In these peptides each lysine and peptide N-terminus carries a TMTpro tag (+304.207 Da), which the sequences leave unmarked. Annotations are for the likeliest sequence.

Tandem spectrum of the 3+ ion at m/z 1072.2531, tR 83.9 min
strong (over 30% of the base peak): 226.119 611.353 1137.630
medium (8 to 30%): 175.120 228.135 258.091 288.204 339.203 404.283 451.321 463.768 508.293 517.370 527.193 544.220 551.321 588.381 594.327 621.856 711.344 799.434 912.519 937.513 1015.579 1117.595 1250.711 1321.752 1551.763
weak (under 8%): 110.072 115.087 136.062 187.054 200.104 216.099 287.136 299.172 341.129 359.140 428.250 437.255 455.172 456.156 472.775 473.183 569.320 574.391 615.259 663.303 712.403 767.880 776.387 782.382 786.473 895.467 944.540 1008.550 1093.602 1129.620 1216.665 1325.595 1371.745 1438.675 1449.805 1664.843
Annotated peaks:
  110.072 Imm-H
  404.283 b1
  451.321 y1
  517.370 b2
  574.391 b3
  588.381 y2
  786.473 b5
  944.540 b7
  1015.579 b8
  1117.595 y7
  1129.620 b9
  1216.665 y8
  1371.745 b11
Best hit: VLGPDSAANLELINTWVAENTNHK
Match confidence: 99%
Close rivals: -
Modifications: only the fixed ones | Formula: C130[13C]14H230N34[15N]4O44 | Cleavages seen: 12 of 23 | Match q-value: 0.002 | Protein match: Plasma protease C1 inhibitor (Serping1, P97290) | Position in protein: 255-278 | Taxon: Mus musculus | Observed mass: 3213.737 Da

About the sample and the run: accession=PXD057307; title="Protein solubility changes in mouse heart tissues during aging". Taxonomy: Mus musculus. Sample conditions: material: heart tissue; fraction: 31. Protein digestion was performed with trypsin. These are HCD spectra acquired on Q Exactive HF.